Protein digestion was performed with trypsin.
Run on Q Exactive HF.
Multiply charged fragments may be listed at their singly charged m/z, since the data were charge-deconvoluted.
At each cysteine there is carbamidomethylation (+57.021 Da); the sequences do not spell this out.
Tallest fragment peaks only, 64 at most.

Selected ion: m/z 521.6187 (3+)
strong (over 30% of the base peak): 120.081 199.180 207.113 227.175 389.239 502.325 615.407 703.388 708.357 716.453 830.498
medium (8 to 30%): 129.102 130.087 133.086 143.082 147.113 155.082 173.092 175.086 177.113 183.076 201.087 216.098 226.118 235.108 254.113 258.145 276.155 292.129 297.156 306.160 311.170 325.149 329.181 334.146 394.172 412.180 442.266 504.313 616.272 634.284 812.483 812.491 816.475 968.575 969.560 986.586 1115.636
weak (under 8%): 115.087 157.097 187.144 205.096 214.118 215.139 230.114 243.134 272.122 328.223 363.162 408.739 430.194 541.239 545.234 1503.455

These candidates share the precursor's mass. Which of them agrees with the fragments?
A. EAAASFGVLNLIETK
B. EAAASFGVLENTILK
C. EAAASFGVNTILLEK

C fits best. Count of matched b and y ions: 7 for A, 8 for B and 12 for C.

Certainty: 0.99
Interpreted peaks: 120.081: imm F, 830.498: y7, 502.325: y4, 227.175: internal-IL, 199.180: internal-IL-CO, 207.113: internal-SF-CO, 389.239: y3, 615.407: y5, 716.453: y6, 276.155: y2, 254.113: b3-H2O, 129.102: y1-H2O, 147.113: y1, 812.491: y7-H2O, 616.272: b7-H2O, 258.145: y2-H2O, 173.092: a2, 325.149: b4-H2O, 969.560: y9-NH3, 634.284: b7, 986.586: y9, 292.129: internal-SFG, 968.575: y9-H2O, 235.108: internal-SF, 412.180: b5-H2O, 201.087: b2, 143.082: internal-AA, 329.181: internal-NTI, 183.076: b2-H2O, 442.266: internal-NTIL, 216.098: internal-NT, 311.170: internal-NTI-H2O, 130.087: y1-NH3, 1115.636: y10-H2O, 215.139: internal-TI, 430.194: b5, 205.096: internal-FG, 187.144: internal-TI-CO, 115.087: internal-AA-CO, 328.223: internal-TIL, 157.097: internal-GV, 230.114: internal-AAS, 272.122: b3, 243.134: internal-LE, 214.118: internal-VN